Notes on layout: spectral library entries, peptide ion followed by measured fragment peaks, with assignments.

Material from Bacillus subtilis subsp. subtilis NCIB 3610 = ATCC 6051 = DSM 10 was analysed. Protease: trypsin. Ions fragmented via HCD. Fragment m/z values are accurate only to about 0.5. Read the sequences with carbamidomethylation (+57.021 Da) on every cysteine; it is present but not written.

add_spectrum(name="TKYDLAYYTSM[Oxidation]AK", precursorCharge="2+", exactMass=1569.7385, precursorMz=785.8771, ms2=[(230.2, 1.00, "b2"), (560.2, 0.98), (375.1, 0.93, "b3-H2O"), (374.1, 0.86), (561.2, 0.85), (393.1, 0.71, "b3"), (953.5, 0.70), (952.2, 0.65), (660.2, 0.65), (951.3, 0.64), (659.1, 0.64), (790.3, 0.63), (788.3, 0.61), (231.1, 0.55), (376.2, 0.51), (246.2, 0.51), (357.1, 0.49), (1138.5, 0.45), (489.3, 0.45), (213.0, 0.45), (452.1, 0.41, "y4"), (286.2, 0.41), (445.1, 0.40), (392.1, 0.38), (235.1, 0.38), (553.1, 0.38, "y5"), (259.1, 0.38), (236.2, 0.37), (789.3, 0.36), (1139.5, 0.36), (277.1, 0.35), (464.2, 0.34), (1115.5, 0.33), (265.1, 0.33), (1097.7, 0.32), (562.2, 0.32), (815.2, 0.31), (212.0, 0.31, "b2-H2O"), (315.1, 0.31), (880.3, 0.31), (301.2, 0.30), (345.0, 0.30), (263.1, 0.29), (652.3, 0.29), (1179.6, 0.29), (661.2, 0.29), (414.2, 0.29), (1024.5, 0.27), (293.1, 0.27), (358.1, 0.27), (394.2, 0.26, "b3+i"), (320.2, 0.26), (621.4, 0.26, "b5"), (310.1, 0.25), (653.3, 0.25), (247.1, 0.25), (417.2, 0.25), (879.4, 0.25, "y7"), (446.2, 0.25), (279.0, 0.25), (508.1, 0.25, "b4"), (447.1, 0.24), (716.3, 0.24, "y6"), (365.1, 0.24, "y3 or a3"), (463.0, 0.23), (816.3, 0.23), (754.2, 0.22), (769.3, 0.22), (555.2, 0.22), (490.2, 0.22), (435.2, 0.22, "y4-NH3"), (542.8, 0.22), (260.1, 0.22), (1000.5, 0.22, "b8-H2O"), (377.0, 0.22), (574.4, 0.21), (554.2, 0.21), (388.1, 0.21), (1137.4, 0.21), (886.3, 0.20), (264.1, 0.20), (509.1, 0.20), (1063.6, 0.20, "y9"), (334.2, 0.20), (228.2, 0.19), (855.0, 0.19), (887.3, 0.19), (458.0, 0.19), (311.2, 0.19), (485.3, 0.19), (428.2, 0.18), (581.2, 0.18), (608.2, 0.18), (387.2, 0.18), (503.1, 0.18), (718.0, 0.18), (544.0, 0.18), (453.1, 0.18), (261.0, 0.18), (556.1, 0.18)])
Certainty: 99%

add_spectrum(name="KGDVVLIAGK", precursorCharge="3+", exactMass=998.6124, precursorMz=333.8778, ms2=[(275.1, 1.00, "y3"), (529.3, 0.74), (204.2, 0.71, "y2"), (400.2, 0.70, "b4"), (388.2, 0.52, "y4"), (289.1, 0.48), (499.2, 0.42, "b5"), (317.2, 0.41), (372.2, 0.30, "a4"), (471.2, 0.28), (301.1, 0.27, "b3"), (501.3, 0.27, "y5"), (283.1, 0.21, "b3-H2O"), (255.1, 0.20), (472.2, 0.20), (316.2, 0.19), (299.1, 0.18), (530.3, 0.18), (284.3, 0.16), (249.1, 0.16), (324.3, 0.15), (612.2, 0.15), (389.1, 0.14, "y4+i"), (227.2, 0.14), (276.1, 0.14), (237.1, 0.14), (271.1, 0.13), (272.0, 0.13), (362.2, 0.12), (359.2, 0.12), (290.2, 0.12), (382.2, 0.12, "b4-H2O"), (242.2, 0.12), (401.3, 0.11, "b4+i"), (288.1, 0.11), (205.1, 0.09), (306.1, 0.09), (260.2, 0.09), (355.1, 0.08), (354.2, 0.08, "b7-H2O(2+)"), (234.1, 0.08), (500.2, 0.08, "b5+i"), (221.1, 0.08), (238.1, 0.08), (379.2, 0.08), (380.6, 0.07), (584.3, 0.07), (246.9, 0.07), (285.2, 0.07), (325.3, 0.07), (621.3, 0.07), (253.0, 0.07), (383.2, 0.06), (428.1, 0.06), (264.9, 0.06), (482.2, 0.06), (353.1, 0.06), (344.9, 0.06), (613.2, 0.06), (373.1, 0.06), (492.3, 0.06), (312.3, 0.06), (502.3, 0.06, "y5+i"), (302.1, 0.06), (723.4, 0.06), (251.0, 0.06), (300.1, 0.06), (622.4, 0.06), (396.1, 0.05), (342.2, 0.05), (207.2, 0.05), (226.2, 0.05), (554.1, 0.05), (240.0, 0.05), (390.0, 0.05), (258.3, 0.05), (454.3, 0.05), (513.2, 0.05), (337.1, 0.05), (429.0, 0.05), (250.0, 0.05), (308.2, 0.05), (277.2, 0.05), (326.9, 0.05), (440.2, 0.05), (266.1, 0.05), (245.3, 0.04), (458.3, 0.04), (303.1, 0.04), (340.1, 0.04), (512.2, 0.04), (291.2, 0.04), (315.1, 0.04), (232.8, 0.04), (257.0, 0.04), (399.3, 0.04), (371.2, 0.04), (263.1, 0.04), (495.1, 0.04), (603.2, 0.04)])
Certainty: 99%

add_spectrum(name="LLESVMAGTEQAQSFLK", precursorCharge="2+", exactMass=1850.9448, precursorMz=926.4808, ms2=[(1108.6, 1.00, "y10"), (227.2, 0.79, "b2"), (1179.6, 0.74, "y11"), (389.1, 0.61), (425.2, 0.57, "b4-H2O"), (536.1, 0.51), (494.4, 0.44, "y4"), (276.1, 0.36), (411.3, 0.33), (356.3, 0.30, "b3"), (1051.8, 0.30, "y9"), (1180.6, 0.30, "y11+i"), (524.2, 0.29, "b5-H2O"), (298.1, 0.28), (1109.7, 0.28, "y10+i"), (243.1, 0.24, "y2-NH3"), (429.2, 0.23), (443.2, 0.22, "b4"), (282.2, 0.22), (233.1, 0.21), (261.2, 0.21), (316.2, 0.20), (514.3, 0.20, "a5"), (693.3, 0.20, "y6"), (621.2, 0.20), (542.2, 0.20, "b5"), (622.2, 0.20), (649.2, 0.19), (371.1, 0.19), (950.4, 0.18, "y8"), (278.1, 0.18), (312.1, 0.18), (330.2, 0.18), (361.1, 0.17), (821.4, 0.17, "y7"), (395.3, 0.16), (407.3, 0.16, "y3"), (421.2, 0.16), (813.2, 0.15), (260.2, 0.15, "y2"), (496.2, 0.14), (484.1, 0.14), (653.5, 0.14), (391.2, 0.14), (300.2, 0.14), (613.4, 0.14), (538.2, 0.14), (666.1, 0.13), (506.1, 0.13), (328.2, 0.12, "a3"), (796.2, 0.12), (375.2, 0.12), (413.2, 0.12), (493.3, 0.12), (457.2, 0.12), (804.4, 0.11), (502.2, 0.11), (401.1, 0.11), (353.2, 0.10), (487.3, 0.10), (552.2, 0.10), (497.3, 0.10), (604.3, 0.10), (1161.6, 0.10), (540.1, 0.09), (909.3, 0.09), (217.1, 0.09), (699.2, 0.09), (1091.5, 0.09), (318.1, 0.09), (474.2, 0.09), (1090.5, 0.09), (518.2, 0.09), (399.3, 0.09), (558.1, 0.09), (500.1, 0.09), (605.2, 0.09), (510.2, 0.09), (606.1, 0.09), (490.1, 0.09), (262.2, 0.08), (284.2, 0.08), (253.1, 0.08), (270.1, 0.08), (358.2, 0.08), (603.1, 0.08), (343.1, 0.08), (694.4, 0.08, "y6+i"), (615.3, 0.08), (461.3, 0.07), (631.2, 0.07), (526.1, 0.07, "y9(2+)"), (881.4, 0.07), (416.0, 0.07), (445.2, 0.07), (486.3, 0.07), (917.7, 0.07, "p-H2O(2+)"), (444.2, 0.07, "b4+i"), (313.2, 0.07), (515.3, 0.07)])
Certainty: 99%

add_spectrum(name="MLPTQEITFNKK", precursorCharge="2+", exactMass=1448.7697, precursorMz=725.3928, ms2=[(715.3, 1.00), (231.1, 0.92), (716.3, 0.88), (603.4, 0.79, "y10(2+)"), (203.1, 0.71), (217.2, 0.68, "a2"), (959.4, 0.64), (844.4, 0.47), (610.3, 0.46), (843.3, 0.43), (958.3, 0.42), (233.2, 0.39), (378.1, 0.38), (536.5, 0.29, "y4"), (1072.5, 0.27), (637.5, 0.27, "y5"), (244.1, 0.23), (675.8, 0.22), (226.2, 0.22), (879.5, 0.20, "y7"), (456.1, 0.20), (232.1, 0.18), (379.2, 0.18), (376.1, 0.18, "y6(2+)"), (422.5, 0.17), (489.3, 0.17), (251.2, 0.16), (1108.5, 0.16, "y9"), (245.1, 0.15), (204.1, 0.15), (279.1, 0.14), (750.3, 0.14, "y6"), (495.6, 0.14), (554.9, 0.12, "y9(2+)"), (717.4, 0.12), (333.1, 0.11), (262.2, 0.11), (1007.4, 0.11, "y8"), (480.2, 0.11), (261.2, 0.11), (960.5, 0.11), (1071.5, 0.10), (595.0, 0.10), (1073.6, 0.09), (845.4, 0.09), (490.3, 0.09), (559.8, 0.09), (234.2, 0.09), (309.1, 0.09), (243.2, 0.09), (941.4, 0.09), (569.2, 0.08), (327.2, 0.08), (341.1, 0.08), (699.2, 0.08), (389.2, 0.08, "y3"), (601.3, 0.08), (1109.4, 0.08, "y9+i"), (258.2, 0.08, "y2-NH3"), (358.2, 0.07), (227.1, 0.07), (698.2, 0.07), (343.2, 0.07), (377.1, 0.07), (990.5, 0.07), (230.1, 0.07), (344.2, 0.07), (359.1, 0.07), (504.3, 0.07), (275.2, 0.07, "y2"), (334.1, 0.07), (619.3, 0.06), (825.9, 0.06), (472.1, 0.06), (209.0, 0.06), (697.4, 0.06), (1188.5, 0.06), (507.1, 0.06), (280.1, 0.06), (216.4, 0.06), (455.1, 0.05), (454.1, 0.05), (826.9, 0.05), (463.2, 0.05), (618.3, 0.05), (594.3, 0.05), (414.1, 0.05), (372.2, 0.05, "y3-NH3"), (1118.5, 0.05), (707.2, 0.05), (228.2, 0.05), (660.1, 0.05, "y11(2+)"), (373.1, 0.05), (212.1, 0.04), (652.1, 0.04), (218.1, 0.04), (205.0, 0.04), (620.2, 0.04), (541.1, 0.04), (415.2, 0.04)])
Certainty: 99%

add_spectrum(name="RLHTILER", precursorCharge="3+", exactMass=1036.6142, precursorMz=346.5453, ms2=[(417.2, 1.00, "y3"), (340.7, 0.79, "p-H2O(3+)"), (288.3, 0.73), (407.3, 0.40, "b3"), (270.3, 0.36, "b2"), (530.3, 0.35, "y4"), (204.3, 0.32, "b3(2+)"), (304.1, 0.24, "y2"), (245.8, 0.21, "b4-H2O(2+) or b6(3+)"), (231.8, 0.21), (242.2, 0.20, "a2"), (464.2, 0.19), (631.3, 0.18, "y5"), (418.2, 0.17, "y3+i"), (254.8, 0.16, "b4(2+)"), (379.2, 0.15, "a3"), (490.2, 0.13), (240.9, 0.12), (508.3, 0.11, "b4"), (243.2, 0.11), (232.8, 0.11), (225.1, 0.10), (287.1, 0.10, "y2-NH3"), (269.2, 0.09), (531.2, 0.09, "y4+i"), (400.2, 0.09, "y3-NH3"), (215.2, 0.09), (408.2, 0.08, "b3+i"), (223.4, 0.07), (382.2, 0.07), (389.2, 0.07), (375.9, 0.07), (302.3, 0.07), (297.4, 0.07), (234.2, 0.06), (253.2, 0.05), (480.5, 0.05), (251.2, 0.05), (334.8, 0.05), (278.9, 0.05), (390.2, 0.05), (632.3, 0.05, "y5+i"), (279.9, 0.05), (613.3, 0.04), (275.3, 0.04), (314.7, 0.04), (271.3, 0.04), (227.1, 0.04), (432.3, 0.04), (226.2, 0.04), (249.2, 0.04), (216.3, 0.04), (252.2, 0.04), (258.9, 0.04), (320.9, 0.04), (329.1, 0.04), (286.1, 0.03), (465.2, 0.03), (491.1, 0.03), (587.3, 0.03), (380.2, 0.03), (211.2, 0.03), (436.3, 0.03), (641.3, 0.03), (306.1, 0.03), (305.2, 0.03), (254.1, 0.03), (218.9, 0.03), (213.2, 0.03), (416.1, 0.03), (328.2, 0.02), (362.3, 0.02), (509.3, 0.02, "b4+i"), (372.2, 0.02), (556.1, 0.02), (621.3, 0.02, "b5"), (593.2, 0.02), (358.7, 0.02), (364.2, 0.02), (540.3, 0.02), (427.1, 0.02), (383.1, 0.02), (248.2, 0.02), (244.3, 0.02), (209.1, 0.02), (210.1, 0.02), (603.4, 0.02), (373.2, 0.02), (425.2, 0.02), (341.5, 0.02), (447.2, 0.02), (406.6, 0.02), (419.2, 0.02), (301.2, 0.02), (331.9, 0.02), (311.3, 0.02), (529.6, 0.02), (261.1, 0.02), (463.2, 0.02), (338.0, 0.02)])
Certainty: 99%